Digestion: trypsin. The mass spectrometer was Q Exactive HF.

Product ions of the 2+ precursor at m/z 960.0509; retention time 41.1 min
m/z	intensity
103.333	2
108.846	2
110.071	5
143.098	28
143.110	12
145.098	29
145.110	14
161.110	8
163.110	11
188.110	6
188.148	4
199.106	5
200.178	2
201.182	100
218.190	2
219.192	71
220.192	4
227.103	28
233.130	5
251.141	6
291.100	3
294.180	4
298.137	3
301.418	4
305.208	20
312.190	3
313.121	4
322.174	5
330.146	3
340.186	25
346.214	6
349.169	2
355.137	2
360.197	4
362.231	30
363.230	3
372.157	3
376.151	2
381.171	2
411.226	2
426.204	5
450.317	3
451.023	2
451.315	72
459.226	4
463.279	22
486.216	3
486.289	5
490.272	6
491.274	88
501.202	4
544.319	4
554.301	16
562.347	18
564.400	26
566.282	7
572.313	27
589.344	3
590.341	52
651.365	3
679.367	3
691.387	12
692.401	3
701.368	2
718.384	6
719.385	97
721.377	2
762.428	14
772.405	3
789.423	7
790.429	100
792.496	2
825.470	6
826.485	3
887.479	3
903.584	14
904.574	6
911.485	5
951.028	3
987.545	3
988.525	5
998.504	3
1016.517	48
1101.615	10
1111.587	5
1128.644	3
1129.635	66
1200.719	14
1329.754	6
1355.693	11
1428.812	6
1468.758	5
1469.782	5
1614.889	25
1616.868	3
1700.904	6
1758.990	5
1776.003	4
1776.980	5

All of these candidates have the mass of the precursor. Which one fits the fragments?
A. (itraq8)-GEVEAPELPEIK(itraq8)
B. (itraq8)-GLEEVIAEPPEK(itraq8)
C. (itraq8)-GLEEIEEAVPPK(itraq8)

Pick A, (itraq8)-GEVEAPELPEIK(itraq8).

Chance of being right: 99%
Interpreted peaks: 790.429 b5, 719.385 b4, 491.274 b2, 451.315 y1, 590.341 b3, 1016.517 b7, 362.231 b1, 227.103 internal PE, 564.400 y2, 340.186 internal PEL, 463.279 a2, 562.347 a3, 1200.719 y8, 762.428 a5, 903.584 y5, 691.387 a4, 1355.693 b10, 566.282 internal PELPE, 1428.812 y10, 1329.754 y9, 988.525 a7, 1468.758 b11, 199.106 internal PE-CO, 322.174 internal PEL-H2O, 1111.587 b8-H2O, 951.028 parent-H2O²⁺, 887.479 b6, 679.367 internal PELPEI, 998.504 b7-H2O, 772.405 b5-H2O, 298.137 internal EAP, 701.368 b4-H2O